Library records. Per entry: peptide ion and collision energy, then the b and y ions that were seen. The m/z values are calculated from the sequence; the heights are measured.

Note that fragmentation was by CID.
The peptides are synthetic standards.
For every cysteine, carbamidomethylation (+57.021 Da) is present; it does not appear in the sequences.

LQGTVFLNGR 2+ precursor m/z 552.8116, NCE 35
175.119 3 y1
232.140 26 y2
242.150 234 b2
299.171 29 b3
346.183 106 y3
353.206 10 y6^2+
400.219 49 b4
403.730 1 y7^2+
432.240 2 y8^2+
459.267 134 y4
496.270 84 y9^2+
499.287 89 b5
606.336 447 y5
646.356 26 b6
705.404 218 y6
759.440 25 b7
806.452 70 y7
863.473 999 y8
873.483 14 b8
930.504 2 b9
991.532 6 y9

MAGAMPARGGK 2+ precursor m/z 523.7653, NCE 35
147.113 1 y1
203.085 57 b2
204.134 5 y2
260.106 110 b3
261.156 19 y3
293.177 34 y6^2+
331.143 157 b4
358.697 35 y7^2+
393.691 5 b8^2+
394.216 23 y8^2+
417.257 40 y4
422.202 6 b9^2+
422.727 383 y9^2+
450.713 8 b10^2+
458.245 228 y10^2+
462.184 139 b5
488.294 20 y5
559.237 4 b6
585.347 999 y6
630.274 5 b7
716.387 344 y7
786.375 30 b8
787.424 49 y8
843.396 6 b9
844.446 200 y9
900.418 19 b10
915.483 44 y10

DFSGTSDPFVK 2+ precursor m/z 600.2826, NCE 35
246.181 39 y2
263.103 344 b2
303.168 4 y5^2+
346.684 4 y6^2+
350.135 159 b3
393.250 17 y3
397.208 9 y7^2+
407.156 47 b4
425.719 7 y8^2+
469.235 198 y9^2+
490.302 541 y4
508.204 234 b5
542.769 29 y10^2+
605.329 12 y5
692.361 609 y6
710.263 162 b7
793.409 210 y7
807.316 6 b8
850.430 459 y8
937.463 999 y9
954.384 35 b9
1053.452 287 b10

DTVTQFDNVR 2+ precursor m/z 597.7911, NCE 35
175.119 30 y1
217.082 54 b2
274.187 106 y2
316.150 121 b3
388.230 131 y3
389.696 45 y6^2+
417.198 236 b4
440.220 157 y7^2+
489.754 453 y8^2+
503.257 359 y4
540.278 32 y9^2+
545.257 193 b5
650.326 871 y5
692.325 141 b6
778.384 517 y6
807.352 57 b7
879.432 999 y7
921.395 60 b8
978.500 105 y8
1020.463 98 b9
1079.548 1 y9